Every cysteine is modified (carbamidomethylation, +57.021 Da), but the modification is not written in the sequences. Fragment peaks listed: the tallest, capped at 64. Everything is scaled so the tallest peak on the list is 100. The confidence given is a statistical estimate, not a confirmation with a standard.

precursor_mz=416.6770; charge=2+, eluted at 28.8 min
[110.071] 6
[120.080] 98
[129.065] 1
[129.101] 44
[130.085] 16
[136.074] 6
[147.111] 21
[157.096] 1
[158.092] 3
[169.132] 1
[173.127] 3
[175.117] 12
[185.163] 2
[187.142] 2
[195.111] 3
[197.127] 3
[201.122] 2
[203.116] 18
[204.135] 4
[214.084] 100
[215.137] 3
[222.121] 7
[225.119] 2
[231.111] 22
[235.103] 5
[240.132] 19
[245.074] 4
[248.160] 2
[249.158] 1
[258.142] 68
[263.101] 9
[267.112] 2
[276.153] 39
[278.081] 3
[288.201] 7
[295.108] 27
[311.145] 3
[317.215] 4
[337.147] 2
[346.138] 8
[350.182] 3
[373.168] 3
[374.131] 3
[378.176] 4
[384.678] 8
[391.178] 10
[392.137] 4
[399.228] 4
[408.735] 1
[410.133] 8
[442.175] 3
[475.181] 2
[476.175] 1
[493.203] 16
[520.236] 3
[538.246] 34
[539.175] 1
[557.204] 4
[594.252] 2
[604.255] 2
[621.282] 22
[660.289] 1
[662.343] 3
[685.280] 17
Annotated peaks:
m/z 147.111: y1 +K
m/z 276.153: y2 +E
m/z 391.178: y3 +D
m/z 538.246: y4 +F
m/z 685.280: y5 +M(+15.99)
m/z 295.108: b2 +FM(+15.99)
m/z 442.175: b3 +F
m/z 557.204: b4 +D
m/z 129.101: y1-18
m/z 130.085: y1-17
m/z 258.142: y2-18
m/z 373.168: y3-18
m/z 520.236: y4-18
m/z 621.282: y5-64
m/z 231.111: b2-64
m/z 378.176: b3-64
m/z 493.203: b4-64
m/z 267.112: a2
m/z 384.678: p-64^2
m/z 235.103: internal FD-28
m/z 245.074: internal DE
m/z 263.101: internal FD
m/z 410.133: internal M(+15.99)FD
m/z 539.175: internal M(+15.99)FDE
m/z 120.080: Imm-F
Leading candidate: FM(+15.99)FDEK
Match confidence: 99%
Molecular formula: C38H53N7O12S | Error: -9.4 ppm | Matched intensity: 66% | Bonds covered: 5 of 5 | Protein: Serine/threonine-protein phosphatase 6 catalytic subunit (PPP6C, O00743) | Location: 246-251 | Organism: Homo sapiens | Residues whose order the peaks leave open: none

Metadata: The sample derives from Homo sapiens. Peptides were generated by digestion with trypsin. Fragmentation was carried out by HCD.